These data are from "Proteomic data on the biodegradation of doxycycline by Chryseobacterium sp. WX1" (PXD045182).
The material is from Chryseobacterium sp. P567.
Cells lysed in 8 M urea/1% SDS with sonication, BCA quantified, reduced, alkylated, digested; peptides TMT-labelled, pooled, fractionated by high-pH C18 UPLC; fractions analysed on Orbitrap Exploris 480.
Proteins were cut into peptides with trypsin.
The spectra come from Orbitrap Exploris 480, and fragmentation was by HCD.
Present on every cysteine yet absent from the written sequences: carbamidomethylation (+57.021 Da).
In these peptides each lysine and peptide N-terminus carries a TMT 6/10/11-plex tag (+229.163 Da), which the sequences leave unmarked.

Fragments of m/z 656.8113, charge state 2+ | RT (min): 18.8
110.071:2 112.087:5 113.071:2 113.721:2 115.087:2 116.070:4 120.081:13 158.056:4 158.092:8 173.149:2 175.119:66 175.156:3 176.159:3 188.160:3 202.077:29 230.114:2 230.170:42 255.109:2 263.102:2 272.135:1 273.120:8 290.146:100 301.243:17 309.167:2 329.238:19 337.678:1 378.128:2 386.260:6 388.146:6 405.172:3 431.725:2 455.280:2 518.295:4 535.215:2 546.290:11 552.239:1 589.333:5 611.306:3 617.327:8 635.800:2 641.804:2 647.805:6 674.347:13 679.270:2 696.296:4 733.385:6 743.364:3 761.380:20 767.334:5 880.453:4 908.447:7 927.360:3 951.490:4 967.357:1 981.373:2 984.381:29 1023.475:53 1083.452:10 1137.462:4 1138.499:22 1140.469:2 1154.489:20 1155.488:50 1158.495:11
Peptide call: VGCAGSFDDR
Certainty: 99%
Molecular formula: C51[13C]4H86N15[15N]O19S; Error: +0.0 ppm; Matched intensity: 74%; Backbone bonds with an ion: 9 of 9; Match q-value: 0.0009; Cleavage: one end was not made by the enzyme; Stretches of unproven order: none
What each peak is:
110.071 2 ?
112.087 5 imm. R-NH3
113.071 2 ?
113.721 2 ?
115.087 2 ?
116.070 4 ?
120.081 13 imm. F
158.056 4 ?
158.092 8 y1-NH3
173.149 2 ?
175.119 66 y1
175.156 3 ?
176.159 3 ?
188.160 3 ?
202.077 29 ?
230.114 2 ?
230.170 42 tag ion
255.109 2 ?
263.102 2 internal FD
272.135 1 y2-H2O
273.120 8 y2-NH3
290.146 100 y2
301.243 17 a1
309.167 2 ?
329.238 19 b1
337.678 1 ?
378.128 2 internal FDD
386.260 6 b2
388.146 6 y3-NH3
405.172 3 y3
431.725 2 ?
455.280 2 ?
518.295 4 a3
535.215 2 y4-NH3
546.290 11 b3
552.239 1 y4
589.333 5 a4
611.306 3 ?
617.327 8 b4
635.800 2 ?
641.804 2 ?
647.805 6 p-H2O²⁺
674.347 13 b5
679.270 2 y6-NH3
696.296 4 y6
733.385 6 a6
743.364 3 b6-H2O
761.380 20 b6
767.334 5 y7
880.453 4 a7
908.447 7 b7
927.360 3 y8
951.490 4 ?
967.357 1 y9-NH3
981.373 2 ?
984.381 29 y9
1023.475 53 b8
1083.452 10 ?
1137.462 4 ?
1138.499 22 b9
1140.469 2 ?
1154.489 20 ?
1155.488 50 ?
1158.495 11 ?